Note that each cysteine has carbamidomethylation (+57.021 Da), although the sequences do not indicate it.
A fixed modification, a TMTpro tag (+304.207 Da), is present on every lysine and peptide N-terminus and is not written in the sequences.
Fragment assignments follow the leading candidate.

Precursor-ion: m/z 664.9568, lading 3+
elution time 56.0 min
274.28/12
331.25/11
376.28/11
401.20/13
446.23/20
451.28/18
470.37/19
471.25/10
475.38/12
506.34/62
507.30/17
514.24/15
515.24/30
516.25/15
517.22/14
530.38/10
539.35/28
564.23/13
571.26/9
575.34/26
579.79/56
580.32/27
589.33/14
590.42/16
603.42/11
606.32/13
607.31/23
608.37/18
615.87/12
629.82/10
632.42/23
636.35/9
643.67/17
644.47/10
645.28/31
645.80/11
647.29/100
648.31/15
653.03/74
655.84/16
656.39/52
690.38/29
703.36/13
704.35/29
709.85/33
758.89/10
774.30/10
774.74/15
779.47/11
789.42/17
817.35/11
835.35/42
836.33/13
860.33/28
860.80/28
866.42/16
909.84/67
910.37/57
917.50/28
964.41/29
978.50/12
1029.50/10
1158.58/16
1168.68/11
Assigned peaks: y2 = 274.28, y3 = 331.25, y4 = 446.23, y6 = 704.35, y7 = 835.35, y8 = 964.41, y9++ = 564.23, b1 = 376.28, b5 = 779.47, b6 = 866.42, b7 = 1029.50, b7++ = 515.24, b8 = 1158.58, b8++ = 579.79, b9++ = 645.28, b10++ = 709.85, b11++ = 774.30, b13++ = 860.80, b14++ = 909.84, y11-H2O++ = 656.39, b7-H2O++ = 506.34, y5 or b3-H2O = 575.34, a4 or b9-H2O++ = 636.35, y7 isotope = 836.33
ID: ACGADSYEMEEDGVR 99%
Mods: only the fixed ones
Elemental formula: C74[13C]7H126N20[15N]2O32S2
Precursor error: -2.0 ppm
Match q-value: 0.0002
Measured neutral mass: 1991.849 Da
Residues whose order the peaks leave open: C2-D5

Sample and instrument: The biological source of the sample is Homo sapiens. The study examines changes in RNA-binding proteins in malignant pleural mesothelioma using orthogonal organic phase separation (OOPS). Interfaces (RNA-bound proteins) and inputs (total proteome) of three patient-derived mesothelioma cell lines and healthy primary control cells grown under standard conditions were TMT-multiplexed and analysed, with each deposited result covering all cell lines. Conditions of this sample: material: cultured cells; extract: OOPS interface (RNA-bound proteins); mixed conditions: mesothelioma patient-derived cell lines 7T, 8T, 13T and healthy primary control cells. Digestion enzyme: trypsin. Instrument used: Orbitrap Fusion Lumos. Fragmentation used: CID. Fragments were measured at unit resolution, so match them within 0.5 m/z.